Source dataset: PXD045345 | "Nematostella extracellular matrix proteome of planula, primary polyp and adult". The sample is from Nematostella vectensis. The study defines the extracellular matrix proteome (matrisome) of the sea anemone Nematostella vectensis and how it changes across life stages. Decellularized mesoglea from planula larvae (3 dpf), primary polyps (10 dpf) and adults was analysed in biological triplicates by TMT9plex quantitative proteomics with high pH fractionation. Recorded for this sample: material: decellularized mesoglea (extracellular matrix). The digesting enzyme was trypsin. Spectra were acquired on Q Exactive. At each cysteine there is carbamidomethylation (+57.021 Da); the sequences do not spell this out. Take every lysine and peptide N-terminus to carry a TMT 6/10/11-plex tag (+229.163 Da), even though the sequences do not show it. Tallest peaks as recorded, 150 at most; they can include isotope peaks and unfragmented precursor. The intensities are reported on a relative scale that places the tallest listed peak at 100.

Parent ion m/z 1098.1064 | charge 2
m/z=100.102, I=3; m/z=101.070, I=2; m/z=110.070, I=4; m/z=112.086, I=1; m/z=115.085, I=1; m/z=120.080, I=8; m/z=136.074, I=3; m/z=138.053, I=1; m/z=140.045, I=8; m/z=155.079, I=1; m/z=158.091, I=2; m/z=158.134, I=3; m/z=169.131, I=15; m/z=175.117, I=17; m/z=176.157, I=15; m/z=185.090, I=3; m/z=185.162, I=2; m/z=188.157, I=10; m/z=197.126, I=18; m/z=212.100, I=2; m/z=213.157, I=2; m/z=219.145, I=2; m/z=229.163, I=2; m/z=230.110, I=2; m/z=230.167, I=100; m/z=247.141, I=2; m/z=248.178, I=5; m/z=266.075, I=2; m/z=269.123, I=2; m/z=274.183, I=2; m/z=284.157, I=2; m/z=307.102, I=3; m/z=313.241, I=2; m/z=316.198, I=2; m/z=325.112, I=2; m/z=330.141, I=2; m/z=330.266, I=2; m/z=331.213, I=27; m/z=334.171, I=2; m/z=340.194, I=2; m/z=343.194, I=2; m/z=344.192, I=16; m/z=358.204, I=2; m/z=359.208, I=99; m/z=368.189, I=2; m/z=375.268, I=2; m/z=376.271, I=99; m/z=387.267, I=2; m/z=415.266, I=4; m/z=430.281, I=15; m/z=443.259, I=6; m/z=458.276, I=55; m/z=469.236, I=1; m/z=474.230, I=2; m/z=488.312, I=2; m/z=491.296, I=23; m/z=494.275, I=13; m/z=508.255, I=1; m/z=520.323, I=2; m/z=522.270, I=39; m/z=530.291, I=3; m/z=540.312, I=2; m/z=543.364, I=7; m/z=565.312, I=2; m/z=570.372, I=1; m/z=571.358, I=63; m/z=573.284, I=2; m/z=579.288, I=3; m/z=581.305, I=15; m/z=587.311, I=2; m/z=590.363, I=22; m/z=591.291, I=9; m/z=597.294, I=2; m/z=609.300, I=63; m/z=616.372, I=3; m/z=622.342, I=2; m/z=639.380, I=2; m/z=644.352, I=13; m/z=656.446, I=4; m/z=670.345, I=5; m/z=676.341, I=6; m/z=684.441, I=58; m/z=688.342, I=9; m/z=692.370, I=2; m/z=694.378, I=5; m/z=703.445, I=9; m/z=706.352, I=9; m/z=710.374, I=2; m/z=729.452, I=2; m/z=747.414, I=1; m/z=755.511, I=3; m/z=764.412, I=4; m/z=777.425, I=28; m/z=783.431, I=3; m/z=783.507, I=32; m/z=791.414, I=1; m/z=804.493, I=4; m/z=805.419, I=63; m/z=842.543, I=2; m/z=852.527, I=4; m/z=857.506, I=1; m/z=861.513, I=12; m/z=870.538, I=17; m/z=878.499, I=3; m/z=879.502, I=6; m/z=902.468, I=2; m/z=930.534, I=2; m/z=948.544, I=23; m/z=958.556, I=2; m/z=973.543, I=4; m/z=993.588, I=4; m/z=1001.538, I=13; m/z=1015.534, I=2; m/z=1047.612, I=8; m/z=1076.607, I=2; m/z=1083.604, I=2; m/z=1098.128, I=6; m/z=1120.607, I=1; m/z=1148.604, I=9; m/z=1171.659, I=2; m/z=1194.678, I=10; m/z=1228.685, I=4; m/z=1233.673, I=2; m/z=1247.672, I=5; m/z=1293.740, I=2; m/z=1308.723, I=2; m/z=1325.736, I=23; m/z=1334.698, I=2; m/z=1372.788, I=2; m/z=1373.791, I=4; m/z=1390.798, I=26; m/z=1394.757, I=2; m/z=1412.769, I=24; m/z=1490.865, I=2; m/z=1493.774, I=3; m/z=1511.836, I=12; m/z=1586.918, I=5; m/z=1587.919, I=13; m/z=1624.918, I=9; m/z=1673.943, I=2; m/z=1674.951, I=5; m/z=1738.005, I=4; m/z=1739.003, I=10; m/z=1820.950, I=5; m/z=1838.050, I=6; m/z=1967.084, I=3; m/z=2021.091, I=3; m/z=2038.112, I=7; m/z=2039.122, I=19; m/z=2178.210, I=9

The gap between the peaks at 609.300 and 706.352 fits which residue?
With a residue mass of 97.053, proline (P) matches the gap of 97.052.

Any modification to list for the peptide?
The answer is no.

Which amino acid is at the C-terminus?
The residue is lysine (K).

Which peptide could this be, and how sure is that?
{"EYSPVPVFVSGTIVDK": "probable"}

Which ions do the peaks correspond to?
230.17 (tag ion); 376.27 (y1); 359.21 (b1); 805.42 (b5); 609.30 (b3); 522.27 (b2); 777.43 (a5); 331.21 (a1); 1390.80 (y11); 491.30 (y2); 948.54 (y7); 590.36 (y3); 197.13 (int. PV); 344.19 (int. PVF); 581.31 (a3); 169.13 (int. PV-28); 494.28 (a2); 1001.54 (b7); 861.51 (y6); 1194.68 (y9); 1148.60 (b8); 591.29 (b3-18); 703.45 (y4); 706.35 (b4); 688.34 (b4-18); 1047.61 (y8); 120.08 (Imm-F); 443.26 (int. VPVF); 1586.92 (y13); 1247.67 (b9); 804.49 (y5); 973.54 (a7); 530.29 (int. PVFVS); 136.07 (Imm-Y); 185.09 (int. SP); 213.16 (int. IV); 334.17 (int. FVS); 930.53 (y7-18); 219.15 (int. VF-28); 185.16 (int. IV-28); 587.31 (int. PVFVSG); 1372.79 (y11-18); 540.31 (int. PVPVF); 902.47 (b6); 1293.74 (y10); 284.16 (int. SPV); 639.38 (int. PVPVFV); 247.14 (int. VF); 1673.94 (y14); 1334.70 (b10); 1120.61 (a8)

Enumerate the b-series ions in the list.
b1, b2, b3, b4, b5, b6, b7, b8, b9 and b10.

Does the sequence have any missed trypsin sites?
Count: 0.